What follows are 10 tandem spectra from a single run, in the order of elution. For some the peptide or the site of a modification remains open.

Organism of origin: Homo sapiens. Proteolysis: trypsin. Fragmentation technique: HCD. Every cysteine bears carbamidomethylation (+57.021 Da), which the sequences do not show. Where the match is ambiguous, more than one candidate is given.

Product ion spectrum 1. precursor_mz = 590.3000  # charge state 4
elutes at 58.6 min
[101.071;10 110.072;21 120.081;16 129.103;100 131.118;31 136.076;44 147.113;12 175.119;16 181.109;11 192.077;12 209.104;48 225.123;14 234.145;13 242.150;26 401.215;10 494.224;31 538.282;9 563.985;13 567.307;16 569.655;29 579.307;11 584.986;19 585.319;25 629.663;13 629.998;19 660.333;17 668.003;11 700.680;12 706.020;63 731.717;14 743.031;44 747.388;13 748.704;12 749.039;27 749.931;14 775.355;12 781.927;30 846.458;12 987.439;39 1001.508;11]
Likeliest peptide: IQNDAGVRIQFKPDDGTTPER picked at isotope +1
Estimated confidence: toss-up
Also possible: IQN[+0.9840]DAGVRIQFKPDDGTTPER (long shot)
Species: Homo sapiens
Peak assignments, assuming the first: 706.020 [y19(3+)], 987.439 [y9], 494.224 [y9(2+)], 749.039 [y20(3+) 13C], 242.150 [b2], 629.998 [y17(3+) 13C], 660.333 [y6], 120.081 [immonium F], 175.119 [y1], 225.123 [b2-17], 629.663 [y17(3+)], 748.704 [y20(3+)], 775.355 [y7], 1001.508 [y18(2+)], 668.003 [y18(3+)], 101.071 [immonium Q], 401.215 [y3]

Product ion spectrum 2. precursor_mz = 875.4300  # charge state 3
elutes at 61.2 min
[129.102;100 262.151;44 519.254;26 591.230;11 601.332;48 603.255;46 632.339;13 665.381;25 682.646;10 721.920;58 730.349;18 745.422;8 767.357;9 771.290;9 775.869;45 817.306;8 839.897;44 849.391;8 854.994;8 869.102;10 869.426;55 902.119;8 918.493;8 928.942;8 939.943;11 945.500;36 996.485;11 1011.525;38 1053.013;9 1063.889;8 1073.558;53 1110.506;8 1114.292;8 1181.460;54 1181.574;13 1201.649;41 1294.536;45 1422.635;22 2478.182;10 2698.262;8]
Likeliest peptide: MRAEDGENYDIKKQAEILQESR picked at isotope +1
Estimated confidence: very likely
Also possible: n/a
Theoretical neutral mass: 2622.2708 Da
Backbone bonds with an ion: 10 of 21
Species: Homo sapiens
Residues whose order the peaks leave open: M1-D5, G6-D10, A15-E16, Q19-E20, S21-R22
Peak assignments: 721.920 [y12(2+)], 869.426 [precursor-17(3+)], 1181.460 [b10], 1073.558 [y9], 601.332 [y10(2+)], 603.255 [b5], 775.869 [b13(2+)], 1294.536 [b11], 839.897 [b14(2+)], 262.151 [y2], 1201.649 [y10], 945.500 [y8], 519.254 [y4], 665.381 [y11(2+)], 1422.635 [b12], 1181.574 [b20(2+)], 632.339 [y5], 939.943 [b16(2+)], 591.230 [b10(2+)], 996.485 [b17(2+)], 869.102 [precursor-18(3+)], 767.357 [b13-17(2+)], 1053.013 [b18(2+)], 745.422 [y6]

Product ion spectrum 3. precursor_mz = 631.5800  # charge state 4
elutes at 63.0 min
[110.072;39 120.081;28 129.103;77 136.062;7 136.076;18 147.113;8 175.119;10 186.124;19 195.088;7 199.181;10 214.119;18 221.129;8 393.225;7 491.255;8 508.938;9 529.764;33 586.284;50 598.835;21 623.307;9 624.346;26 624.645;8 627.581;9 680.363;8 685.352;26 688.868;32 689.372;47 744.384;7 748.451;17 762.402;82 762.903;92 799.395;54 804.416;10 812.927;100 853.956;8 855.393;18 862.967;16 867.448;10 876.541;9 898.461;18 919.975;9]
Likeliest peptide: KAAAEDVNVTFEDQQKINKFAR picked at isotope +1
Estimated confidence: very likely
Also possible: n/a
Theoretical neutral mass: 2521.2925 Da
Backbone bonds with an ion: 11 of 21
Species: Homo sapiens
Residues whose order the peaks leave open: K1-D6, D13-Q15, I17-K19, F20-A21
Peak assignments: 812.927 [y13(2+)], 762.903 [y12(2+) 13C], 762.402 [y12(2+)], 799.395 [b8], 586.284 [b6], 689.372 [y11(2+) 13C], 688.868 [y11(2+)], 120.081 [immonium F], 685.352 [b7], 624.346 [y10(2+)], 186.124 [internal-VN-28], 898.461 [b9], 214.119 [internal-VN], 748.451 [y6], 175.119 [y1], 804.416 [y13-17(2+)], 876.541 [y7], 491.255 [b10-18(2+)], 393.225 [y3]

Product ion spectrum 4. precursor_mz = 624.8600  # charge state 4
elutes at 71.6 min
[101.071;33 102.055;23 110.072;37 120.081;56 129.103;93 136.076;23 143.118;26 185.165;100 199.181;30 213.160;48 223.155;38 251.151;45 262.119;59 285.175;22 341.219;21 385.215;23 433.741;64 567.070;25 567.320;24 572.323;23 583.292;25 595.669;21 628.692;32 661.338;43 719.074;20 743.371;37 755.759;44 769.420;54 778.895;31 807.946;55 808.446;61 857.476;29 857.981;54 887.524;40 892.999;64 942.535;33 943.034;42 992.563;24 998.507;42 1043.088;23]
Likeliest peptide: VLQATVVAVGSGSKGKGGEIQPVSVK picked at isotope +1
Estimated confidence: toss-up
Also possible: n/a
Peak assignments: 185.165 [a2], 129.103 [y1-18], 892.999 [y19(2+)], 808.446 [y17(2+) 13C], 807.946 [y17(2+)], 857.981 [y18(2+) 13C], 213.160 [b2], 943.034 [y20(2+) 13C], 942.535 [y20(2+)], 101.071 [immonium Q], 628.692 [y20(3+)], 857.476 [y18(2+)], 102.055 [immonium E], 595.669 [y19(3+)], 341.219 [b3], 719.074 [y23(3+)]

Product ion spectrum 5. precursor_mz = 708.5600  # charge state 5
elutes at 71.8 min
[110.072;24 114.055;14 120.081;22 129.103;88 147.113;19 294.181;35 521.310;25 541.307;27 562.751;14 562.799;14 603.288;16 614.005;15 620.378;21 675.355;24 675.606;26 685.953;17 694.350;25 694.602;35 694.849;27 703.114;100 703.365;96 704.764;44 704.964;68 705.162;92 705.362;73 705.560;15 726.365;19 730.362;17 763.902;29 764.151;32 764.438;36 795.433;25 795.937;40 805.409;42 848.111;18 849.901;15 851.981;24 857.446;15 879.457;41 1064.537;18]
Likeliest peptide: AN[+0.9840]EKPTEEVKTENNNHINLKVAGQDGSVVQFK
Estimated confidence: long shot
Also possible: ANEKPTEEVKTENNN[+0.9840]HINLKVAGQDGSVVQFK (long shot); ANEKPTEEVKTENN[+0.9840]NHINLKVAGQDGSVVQFK (long shot); ANEKPTEEVKTEN[+0.9840]NNHINLKVAGQDGSVVQFK (long shot)
Peak assignments, assuming the first: 705.162 [precursor-17(5+)], 129.103 [y1-18], 705.362 [precursor-17(5+) 13C], 704.964 [precursor-18(5+)], 879.457 [y8], 795.937 [y15(2+) 13C], 764.438 [y7], 294.181 [y2], 521.310 [y4], 694.350 [y31(5+)], 795.433 [y15(2+)], 110.072 [immonium H], 851.981 [y16(2+)], 120.081 [immonium F], 620.378 [y5], 147.113 [y1], 1064.537 [y10], 614.005 [y17(3+)], 705.560 [precursor-17(5+) 13C2]

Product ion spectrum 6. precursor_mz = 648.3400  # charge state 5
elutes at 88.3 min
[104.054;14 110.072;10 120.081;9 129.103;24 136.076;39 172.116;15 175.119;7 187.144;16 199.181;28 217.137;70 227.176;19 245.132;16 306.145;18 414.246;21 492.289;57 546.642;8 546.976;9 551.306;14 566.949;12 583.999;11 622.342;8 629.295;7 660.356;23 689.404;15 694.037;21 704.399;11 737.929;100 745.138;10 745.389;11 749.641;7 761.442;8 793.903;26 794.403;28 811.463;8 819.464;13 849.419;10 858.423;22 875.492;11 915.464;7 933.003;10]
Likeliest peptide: MIQDGKGDVTITNDGATILKQM[+15.9949]QVLHPAAR
Estimated confidence: very likely
Also possible: n/a
Theoretical neutral mass: 3236.6646 Da
Mass error: -0.3 ppm
Backbone bonds with an ion: 10 of 29
Species: Homo sapiens
Residues whose order the peaks leave open: M1-I2, Q3-I11, G15-A16, T17-I18, L19-L25, P27-A29
Peak assignments: 217.137 [a2], 660.356 [y18(3+)], 414.246 [y4], 694.037 [y19(3+)], 245.132 [b2], 551.306 [y5], 104.054 [immonium M], 875.492 [y16(2+)], 704.399 [y12(2+)], 583.999 [y16(3+)], 933.003 [y17(2+)], 110.072 [immonium H], 622.342 [y17(3+)], 811.463 [y14(2+)], 175.119 [y1]

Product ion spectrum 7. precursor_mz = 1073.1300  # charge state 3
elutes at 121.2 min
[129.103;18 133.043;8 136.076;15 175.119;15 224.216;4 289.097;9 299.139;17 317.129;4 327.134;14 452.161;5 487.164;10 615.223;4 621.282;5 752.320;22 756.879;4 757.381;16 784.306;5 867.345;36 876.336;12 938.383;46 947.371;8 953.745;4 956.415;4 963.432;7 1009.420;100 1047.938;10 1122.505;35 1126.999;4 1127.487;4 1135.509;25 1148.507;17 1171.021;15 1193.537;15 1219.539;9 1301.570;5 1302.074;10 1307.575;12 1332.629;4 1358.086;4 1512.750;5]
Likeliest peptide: YYCQNFAPNFKESEMNAIAADMCTNAR picked at isotope +1
Estimated confidence: very likely
Also possible: n/a
Theoretical neutral mass: 3215.3569 Da
Backbone bonds with an ion: 15 of 26
Species: Homo sapiens
Residues whose order the peaks leave open: N5-F6, P8-F10, K11-M15, C23-A26
Peak assignments: 1009.420 [y9], 938.383 [y8], 867.345 [y7], 1122.505 [y10], 1135.509 [y20(2+)], 752.320 [y6], 299.139 [a2], 175.119 [y1], 1171.021 [y21(2+)], 1193.537 [y11], 136.076 [immonium Y], 327.134 [b2], 876.336 [b6], 1307.575 [y12], 487.164 [b3], 1302.074 [y23(2+) 13C], 1047.938 [b17(2+)], 289.097 [internal-CQ], 133.043 [immonium C(cam)], 947.371 [b7], 452.161 [internal-YCQ], 1301.570 [y23(2+)], 621.282 [y5], 956.415 [y17(2+)], 317.129 [internal-MNA], 1126.999 [y20-17(2+)], 615.223 [b4]

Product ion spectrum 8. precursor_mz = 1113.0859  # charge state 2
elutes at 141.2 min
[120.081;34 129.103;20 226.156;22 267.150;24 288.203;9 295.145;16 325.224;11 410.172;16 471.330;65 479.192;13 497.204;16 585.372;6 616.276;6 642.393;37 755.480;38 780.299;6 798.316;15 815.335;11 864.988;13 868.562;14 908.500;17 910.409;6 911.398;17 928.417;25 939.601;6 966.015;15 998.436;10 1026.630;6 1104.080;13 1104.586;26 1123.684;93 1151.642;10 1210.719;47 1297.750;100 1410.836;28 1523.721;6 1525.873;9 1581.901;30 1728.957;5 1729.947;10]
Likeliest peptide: FFDSFGNLSSPSAILGNPKVK
Estimated confidence: near certain
Also possible: n/a
Theoretical neutral mass: 2224.1528 Da
Mass error: +2.0 ppm
Backbone bonds with an ion: 15 of 20
Species: Homo sapiens
Residues whose order the peaks leave open: G6-N7, P18-K21
Peak assignments: 1297.750 [y13], 1123.684 [y11], 471.330 [y4], 1210.719 [y12], 755.480 [y7], 642.393 [y6], 120.081 [immonium F], 1581.901 [y16], 1410.836 [y14], 1104.586 [precursor-18(2+) 13C], 928.417 [b8], 267.150 [a2], 226.156 [internal-PK], 129.103 [y1-18], 911.398 [b8-17], 908.500 [y18(2+)], 497.204 [b4], 295.145 [b2], 410.172 [b3], 966.015 [y19(2+)], 798.316 [b7-17], 868.562 [y8], 479.192 [b4-18], 1104.080 [precursor-18(2+)], 864.988 [y17(2+)], 325.224 [internal-PKV], 815.335 [b7], 998.436 [b9-17], 1729.947 [y17 13C], 585.372 [y5], 910.409 [b8-18], 1026.630 [y10], 939.601 [y9], 1728.957 [y17]

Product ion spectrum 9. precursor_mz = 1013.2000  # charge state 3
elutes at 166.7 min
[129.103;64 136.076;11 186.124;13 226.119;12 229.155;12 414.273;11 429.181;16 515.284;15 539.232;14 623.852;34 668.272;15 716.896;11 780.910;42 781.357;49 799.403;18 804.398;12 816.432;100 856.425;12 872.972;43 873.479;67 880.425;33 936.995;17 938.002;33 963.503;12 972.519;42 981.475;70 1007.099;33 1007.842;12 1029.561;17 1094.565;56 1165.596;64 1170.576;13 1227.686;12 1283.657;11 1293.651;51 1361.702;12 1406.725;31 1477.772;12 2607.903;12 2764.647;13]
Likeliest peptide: LLAHKIQSPQEWEAIQALTVLETCMK
Estimated confidence: very likely
Also possible: n/a
Theoretical neutral mass: 3036.5776 Da
Mass error: +0.2 ppm
Backbone bonds with an ion: 10 of 25
Species: Homo sapiens
Residues whose order the peaks leave open: L1-E13, T23-K26
Peak assignments: 816.432 [b14(2+)], 981.475 [y8], 873.479 [b15(2+) 13C], 129.103 [y1-18], 1165.596 [y10], 1094.565 [y9], 1293.651 [y11], 781.357 [y6], 872.972 [b15(2+)], 972.519 [b17(2+)], 780.910 [b13(2+)], 880.425 [y7], 1406.725 [y12], 936.995 [b16(2+)], 668.272 [y5], 539.232 [y4], 1227.686 [b11-18], 226.119 [internal-PQ], 1477.772 [y13], 963.503 [b17-18(2+)]

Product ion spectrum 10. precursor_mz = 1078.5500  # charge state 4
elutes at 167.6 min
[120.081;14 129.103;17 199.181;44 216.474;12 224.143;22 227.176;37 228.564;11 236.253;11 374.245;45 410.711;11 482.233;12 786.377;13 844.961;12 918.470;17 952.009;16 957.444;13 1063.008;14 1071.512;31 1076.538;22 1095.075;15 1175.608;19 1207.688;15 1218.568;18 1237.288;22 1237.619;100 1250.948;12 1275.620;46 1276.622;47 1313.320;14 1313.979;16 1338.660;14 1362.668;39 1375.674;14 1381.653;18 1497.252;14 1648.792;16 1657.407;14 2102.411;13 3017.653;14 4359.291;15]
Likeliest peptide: ILFLDPSGKVHPEIINENGNPSYKYFYVSAEQVVQGMK
Estimated confidence: very likely
Also possible: n/a
Theoretical neutral mass: 4310.1722 Da
Mass error: -0.3 ppm
Backbone bonds with an ion: 11 of 37
Species: Homo sapiens
Residues whose order the peaks leave open: P6-H11, P12-E17, N18-K24, Y25-F26, S29-A30, E31-K38
Peak assignments: 1275.620 [y34(3+)], 374.245 [b3], 199.181 [a2], 227.176 [b2], 1076.538 [y10], 1237.288 [y33(3+)], 1175.608 [y11], 918.470 [y8], 129.103 [y1-18], 952.009 [b17(2+)], 1648.792 [y14], 1207.688 [b11], 1338.660 [y12], 1313.320 [y35(3+)], 120.081 [immonium F], 786.377 [internal-PSYKYF]